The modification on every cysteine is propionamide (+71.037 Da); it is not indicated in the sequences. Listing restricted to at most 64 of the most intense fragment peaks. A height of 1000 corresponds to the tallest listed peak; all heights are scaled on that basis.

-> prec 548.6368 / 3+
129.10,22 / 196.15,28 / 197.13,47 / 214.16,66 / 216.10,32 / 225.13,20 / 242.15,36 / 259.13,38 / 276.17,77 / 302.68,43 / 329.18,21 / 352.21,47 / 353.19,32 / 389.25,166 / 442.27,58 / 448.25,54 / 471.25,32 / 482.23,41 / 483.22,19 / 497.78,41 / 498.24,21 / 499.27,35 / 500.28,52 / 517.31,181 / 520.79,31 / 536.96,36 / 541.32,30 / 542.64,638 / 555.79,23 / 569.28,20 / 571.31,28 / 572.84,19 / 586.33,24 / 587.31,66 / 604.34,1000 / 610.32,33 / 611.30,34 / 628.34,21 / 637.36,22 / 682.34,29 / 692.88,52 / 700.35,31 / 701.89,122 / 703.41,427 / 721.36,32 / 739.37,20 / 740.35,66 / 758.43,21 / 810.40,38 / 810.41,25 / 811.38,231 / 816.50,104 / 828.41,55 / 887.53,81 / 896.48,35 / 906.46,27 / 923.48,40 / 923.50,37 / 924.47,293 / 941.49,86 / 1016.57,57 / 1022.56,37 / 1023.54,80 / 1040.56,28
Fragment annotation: {"276.17": "y2", "389.25": "y3", "517.31": "y4", "604.34": "y5", "302.68": "y5^2", "703.41": "y6", "352.21": "y6^2", "816.50": "y7", "887.53": "y8", "1016.57": "y9", "572.84": "y10^2", "637.36": "y11^2", "701.89": "y12^2", "758.43": "y13^2", "242.15": "b2", "828.41": "b7", "941.49": "b8", "471.25": "b8^2", "1040.56": "b9", "520.79": "b9^2", "500.28": "y4-17", "586.33": "y5-18", "587.31": "y5-17", "628.34": "y11-18^2", "692.88": "y12-18^2", "225.13": "b2-17", "353.19": "b3-18", "482.23": "b4-18", "483.22": "b4-17", "610.32": "b5-18", "611.30": "b5-17", "739.37": "b6-18", "740.35": "b6-17", "810.40": "b7-18", "811.38": "b7-17", "923.48": "b8-18", "924.47": "b8-17", "1022.56": "b9-18", "1023.54": "b9-17", "555.79": "b10-17^2", "214.16": "a2", "542.64": "precursor-18^3", "216.10": "internal SQ", "329.18": "internal KEA", "442.27": "internal KEAL"}
Call: QLEEKEALVSQLTR (0.50) or QIEEKEALVSQLTR (0.50)
The sequence fits with Ile and with Leu.
Precursor neutral mass: 1642.889 Da

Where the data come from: The analysed material came from Dicentrarchus labrax. Sample details: run type: pooled QC. Digest: trypsin. Mass spectrometer: TripleTOF 5600.